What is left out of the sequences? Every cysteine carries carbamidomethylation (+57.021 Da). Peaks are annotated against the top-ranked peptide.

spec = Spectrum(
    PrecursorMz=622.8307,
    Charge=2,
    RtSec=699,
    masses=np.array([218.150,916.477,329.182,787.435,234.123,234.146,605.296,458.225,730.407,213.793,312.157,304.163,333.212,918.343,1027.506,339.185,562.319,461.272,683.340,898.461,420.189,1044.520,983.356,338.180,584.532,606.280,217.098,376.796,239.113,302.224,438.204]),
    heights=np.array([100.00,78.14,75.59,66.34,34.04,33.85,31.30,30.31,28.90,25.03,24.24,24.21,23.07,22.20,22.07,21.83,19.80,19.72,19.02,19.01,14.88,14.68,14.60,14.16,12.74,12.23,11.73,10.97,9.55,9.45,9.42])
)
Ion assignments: y2 at 234.146 | b2-NH3 at 312.157 | b2 at 329.182 | y3 at 333.212 | b3 at 458.225 | y4 at 461.272 | y5 at 562.319 | b6 at 683.340 | y7 at 730.407 | y8 at 787.435 | y9-H2O at 898.461 | y9 at 916.477 | y10-NH3 at 1027.506 | y10 at 1044.520
Matches:
1. K(lac)QEGPATQVSK (fair, 75%)
2. something else (speculative, 25%)

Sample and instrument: The sample derives from Homo sapiens. The study asks whether the sirtuins SIRT1 and SIRT3 remove lysine lactylation (Kla) and which proteins they target. Proteins from wild-type, SIRT1 knockout and SIRT3 knockout HepG2 cells were digested, and lactylated or acetylated peptides were enriched with pan-specific antibodies and quantified. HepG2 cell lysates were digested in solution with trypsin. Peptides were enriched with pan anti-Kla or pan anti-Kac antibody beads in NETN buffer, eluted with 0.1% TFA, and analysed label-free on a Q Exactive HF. The digestion used trypsin. MS/MS on Q Exactive HF, fragmentation by HCD.